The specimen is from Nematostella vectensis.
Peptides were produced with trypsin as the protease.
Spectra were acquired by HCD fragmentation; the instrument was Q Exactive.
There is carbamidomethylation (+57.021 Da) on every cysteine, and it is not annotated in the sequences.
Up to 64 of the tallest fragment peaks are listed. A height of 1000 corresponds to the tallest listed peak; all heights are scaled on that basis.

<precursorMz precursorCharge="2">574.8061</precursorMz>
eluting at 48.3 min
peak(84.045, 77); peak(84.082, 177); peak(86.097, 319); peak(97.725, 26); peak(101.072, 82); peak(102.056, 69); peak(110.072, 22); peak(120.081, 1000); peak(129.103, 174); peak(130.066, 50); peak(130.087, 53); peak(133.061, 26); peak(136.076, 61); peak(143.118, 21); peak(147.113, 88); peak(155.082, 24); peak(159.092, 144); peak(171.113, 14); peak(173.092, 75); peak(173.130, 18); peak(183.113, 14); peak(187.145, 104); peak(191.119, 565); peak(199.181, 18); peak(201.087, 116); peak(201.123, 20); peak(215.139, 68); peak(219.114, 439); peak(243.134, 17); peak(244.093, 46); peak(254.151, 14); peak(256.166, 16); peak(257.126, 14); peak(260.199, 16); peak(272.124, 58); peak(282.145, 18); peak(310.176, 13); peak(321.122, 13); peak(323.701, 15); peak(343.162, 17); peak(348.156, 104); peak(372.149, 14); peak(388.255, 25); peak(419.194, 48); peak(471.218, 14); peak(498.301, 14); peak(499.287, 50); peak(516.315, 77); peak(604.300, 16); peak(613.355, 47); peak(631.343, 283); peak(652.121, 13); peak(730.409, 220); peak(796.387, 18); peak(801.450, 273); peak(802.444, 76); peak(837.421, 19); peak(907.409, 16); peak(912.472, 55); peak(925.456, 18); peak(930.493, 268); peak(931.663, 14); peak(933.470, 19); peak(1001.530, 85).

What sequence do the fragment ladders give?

The 2+ precursor ion, m/z 574.8061, has neutral mass 1147.598 Da.

We read the y series from the C-terminus, starting from water plus a proton (19.018):
y1 147.113: +128.095 = K
y2 260.199: +113.086 = L/I
y3 388.255: +128.056 = Q
y4 516.315: +128.060 = Q
y5 631.343: +115.028 = D
y6 730.409: +99.066 = V
y7 801.450: +71.041 = A
y8 930.493: +129.043 = E
y9 1001.530: +71.037 = A
What is left from the last y ion to MH+: 147.07 = F

Stepping through the b ions from the N-terminus, beginning from a proton (1.007):
b2 219.114: +218.107 = a gap consistent with A + F
b3 348.156: +129.042 = E
b4 419.194: +71.038 = A

matched_peptide = FAEAVDQQLK; calculated_mass = 1147.587 Da. These steps cannot tell L from I.

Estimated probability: 0.99
Labelled peaks: immonium E-H2O 84.05 | immonium K-NH3 84.08 | immonium L/I 86.10 | immonium Q 101.07 | immonium E 102.06 | immonium F 120.08 | y1-H2O+ 129.10 | y1-NH3+ 130.09 | int(AV-CO) 143.12 | y1+ 147.11 | int(AV) 171.11 | int(AE-CO) 173.09 | a2+ 191.12 | int(AE) 201.09 | b2+ 219.11 | int(DQ) 244.09 | int(QQ) 257.13 | y2+ 260.20 | int(AEA) 272.12 | int(VDQ) 343.16 | b3+ 348.16 | y3+ 388.26 | b4+ 419.19 | int(VDQQ) 471.22 | y4-NH3+ 499.29 | y4+ 516.32 | y5+ 631.34 | y6+ 730.41 | y7+ 801.45 | y8+ 930.49 | y9+ 1001.53